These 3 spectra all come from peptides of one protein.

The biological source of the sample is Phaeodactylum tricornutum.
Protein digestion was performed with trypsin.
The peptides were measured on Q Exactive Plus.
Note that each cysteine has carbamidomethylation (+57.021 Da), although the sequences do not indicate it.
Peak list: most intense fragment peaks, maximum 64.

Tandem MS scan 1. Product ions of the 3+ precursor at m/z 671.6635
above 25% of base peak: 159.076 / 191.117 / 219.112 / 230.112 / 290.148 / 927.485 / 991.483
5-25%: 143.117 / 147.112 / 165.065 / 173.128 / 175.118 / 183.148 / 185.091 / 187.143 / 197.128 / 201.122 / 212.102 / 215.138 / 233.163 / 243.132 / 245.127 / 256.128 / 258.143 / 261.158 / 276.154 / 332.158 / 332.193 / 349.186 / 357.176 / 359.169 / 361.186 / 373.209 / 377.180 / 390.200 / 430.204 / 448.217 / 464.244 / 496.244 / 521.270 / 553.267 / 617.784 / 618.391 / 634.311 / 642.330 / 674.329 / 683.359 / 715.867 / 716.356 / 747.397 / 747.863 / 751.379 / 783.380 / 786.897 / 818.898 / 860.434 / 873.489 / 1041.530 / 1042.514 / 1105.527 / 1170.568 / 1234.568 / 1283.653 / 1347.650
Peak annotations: b2 = 159.076 | b3 = 230.112 | int(AAF) = 290.148 | int(AF-CO) = 191.117 | int(AF) = 219.112 | y8-CH4SO = 927.485 | y8 = 991.483 | y9-CH4SO = 1041.530 | y2 = 276.154 | y9 = 1105.527 | y2-H2O = 258.143 | y5 = 634.311 | int(LE) = 243.132 | y1 = 147.112 | y10 = 1234.568 | int(FL-CO) = 233.163 | y10-CH4SO = 1170.568 | y8++ = 496.244 | int(FL) = 261.158 | y13++ = 783.380 | int(LE-CO) = 215.138 | y14++ = 818.898 | y12++ = 747.863 | b3-H2O = 212.102 | y11++ = 674.329 | int(AFL) = 332.193 | y13-CH4SO++ = 751.379 | b4-H2O = 359.169 | y6 = 747.397 | y11-CH4SO = 1283.653 | y12-CH4SO++ = 715.867 | int(AAFA) = 361.186 | int(IS) = 201.122 | y14-CH4SO++ = 786.897 | y8-CH4SO++ = 464.244 | y9++ = 553.267 | y11-CH4SO++ = 642.330 | b4 = 377.180 | y10++ = 617.784 | a4 = 349.186 | y11 = 1347.650 | b5-H2O = 430.204 | int(FLE) = 390.200 | y9-CH4SO++ = 521.270 | int(LEN) = 357.176 | b5 = 448.217 | int(IS-CO) = 173.128
Top candidate: SAAFAAFLENPM[Oxidation]ISRDEK
Match confidence: almost certain, 99%

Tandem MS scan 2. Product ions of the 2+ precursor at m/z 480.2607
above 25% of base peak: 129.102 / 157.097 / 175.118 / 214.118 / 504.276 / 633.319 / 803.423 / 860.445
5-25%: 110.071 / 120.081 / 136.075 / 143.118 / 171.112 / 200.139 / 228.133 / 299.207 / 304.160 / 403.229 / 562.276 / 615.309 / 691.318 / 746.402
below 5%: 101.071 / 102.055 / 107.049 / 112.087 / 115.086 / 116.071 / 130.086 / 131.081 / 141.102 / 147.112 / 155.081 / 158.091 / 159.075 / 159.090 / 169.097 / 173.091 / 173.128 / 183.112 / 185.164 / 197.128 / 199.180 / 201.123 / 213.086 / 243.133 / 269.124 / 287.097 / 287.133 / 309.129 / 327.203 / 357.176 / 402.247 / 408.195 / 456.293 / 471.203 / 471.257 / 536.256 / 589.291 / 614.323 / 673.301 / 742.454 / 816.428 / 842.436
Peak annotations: y8 = 860.445 | y5 = 633.319 | y4 = 504.276 | y7 = 803.423 | y1 = 175.118 | b3 = 214.118 | b2 = 157.097 | a2 = 129.102 | int(GL-CO) = 143.118 | a4 = 299.207 | y5-H2O = 615.309 | y6 = 746.402 | y3 = 403.229 | int(GGL) = 228.133 | y2 = 304.160 | int(GL) = 171.112 | y8-H2O = 842.436 | Imm-E = 102.055 | y1-NH3 = 158.091 | y2-NH3 = 287.133 | int(LE) = 243.133 | int(GGLE) = 357.176 | int(TV) = 201.123 | Imm-R-NH3 = 112.087 | int(TV-CO) = 173.128 | prec-H2O++ = 471.257 | b4 = 327.203 | int(TV-H2O) = 183.112
Top candidate: VGGLETVER
Match confidence: almost certain, 99%
Apparently also in the isolation window: GNHVQVIECNLR, 3+, precursor 480.25. Ions: b3 = 309.129 | y3 = 402.247 | b4 = 408.195 | b5 = 536.256 | y4 = 562.276 | y5 = 691.318

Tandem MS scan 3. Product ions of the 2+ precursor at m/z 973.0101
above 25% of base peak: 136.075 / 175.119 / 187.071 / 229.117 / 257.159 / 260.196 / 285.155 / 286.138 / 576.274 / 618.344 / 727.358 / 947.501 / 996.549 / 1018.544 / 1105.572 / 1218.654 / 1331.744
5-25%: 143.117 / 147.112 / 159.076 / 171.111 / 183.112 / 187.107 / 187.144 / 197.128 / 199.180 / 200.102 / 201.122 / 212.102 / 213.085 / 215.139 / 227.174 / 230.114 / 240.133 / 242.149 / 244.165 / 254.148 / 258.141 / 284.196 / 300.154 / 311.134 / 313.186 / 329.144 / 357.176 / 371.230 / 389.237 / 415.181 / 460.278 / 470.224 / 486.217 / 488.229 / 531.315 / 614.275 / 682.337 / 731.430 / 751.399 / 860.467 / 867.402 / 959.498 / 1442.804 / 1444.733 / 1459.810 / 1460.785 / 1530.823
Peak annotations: y12 = 1218.654 | y11 = 1105.572 | b2 = 187.071 | b3 = 286.138 | y13 = 1331.744 | int(EV) = 229.117 | y10 = 1018.544 | y9 = 947.501 | y6 = 618.344 | b7 = 727.358 | y2 = 260.196 | int(IS) = 201.122 | b6 = 614.275 | int(QI) = 242.149 | int(VEA) = 300.154 | b5 = 486.217 | int(EAQ) = 329.144 | int(EAQ-H2O) = 311.134 | b4 = 415.181 | int(AQ) = 200.102 | y1 = 147.112 | y4 = 460.278 | y7 = 731.430 | y5 = 531.315 | y14 = 1459.810 | a2 = 159.076 | y8 = 860.467 | int(AQI) = 313.186 | y3-H2O = 371.230 | a3 = 258.141 | y15 = 1530.823 | int(II-CO) = 199.180 | y3 = 389.237 | int(IS-H2O) = 183.112 | int(SAA) = 230.114 | int(SAA-H2O) = 212.102 | int(II) = 227.174
Top candidate: GEVEAQIISASELSAAELK
Match confidence: almost certain, 99%

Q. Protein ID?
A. ATP synthase subunit O, mitochondrial (PTTT1_LOCUS46706, A0A8J9SHL9).

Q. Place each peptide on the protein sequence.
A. VGGLETVER (63-71), SAAFAAFLENPMISRDEK (83-100), GEVEAQIISASELSAAELK (146-164).

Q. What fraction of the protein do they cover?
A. 46 of 220 residues covered (21%).